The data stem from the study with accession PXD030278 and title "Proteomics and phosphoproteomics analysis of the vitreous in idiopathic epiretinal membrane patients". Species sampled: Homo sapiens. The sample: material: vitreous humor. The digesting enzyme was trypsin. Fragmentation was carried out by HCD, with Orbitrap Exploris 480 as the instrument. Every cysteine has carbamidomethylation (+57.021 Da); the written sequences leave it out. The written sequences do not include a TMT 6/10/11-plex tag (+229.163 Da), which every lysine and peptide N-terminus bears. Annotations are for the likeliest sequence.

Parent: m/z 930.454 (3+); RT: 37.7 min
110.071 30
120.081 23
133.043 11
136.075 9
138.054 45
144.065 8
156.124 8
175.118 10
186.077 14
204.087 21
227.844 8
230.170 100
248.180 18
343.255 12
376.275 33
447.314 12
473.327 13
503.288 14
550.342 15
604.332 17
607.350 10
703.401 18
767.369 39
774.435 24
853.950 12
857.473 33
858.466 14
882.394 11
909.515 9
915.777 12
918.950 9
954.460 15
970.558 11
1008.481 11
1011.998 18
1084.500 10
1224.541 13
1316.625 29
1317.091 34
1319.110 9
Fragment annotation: 133.043 is imm(C(cam)) | 136.075 is imm(Y) | 230.170 is whole tag | 343.255 is b1 | 376.275 is y1 | 447.314 is y2 | 503.288 is b2 | 604.332 is b3 | 607.350 is y3 | 703.401 is b4 | 767.369 is y4 | 774.435 is b5 | 857.473 is b6 | 882.394 is y5 | 918.950 is b14 2+ | 970.558 is b7 | 1008.481 is y15 2+ | 1011.998 is b16 2+ | 1084.500 is y7
Rank 1: LCTVAT[-18.0106]LRETYGEMADCCAK, 0.50 / LCTVATLRET[-18.0106]YGEMADCCAK, 0.15 / LCTVATLRE[-18.0106]TYGEMADCCAK, 0.10 / LCTVATLRETYGE[-18.0106]MADCCAK, 0.10 / something else, 0.15
These differ only in where the modification sits.
Protein: Albumin (ALB, P02768)
Precursor neutral mass: 2788.340 Da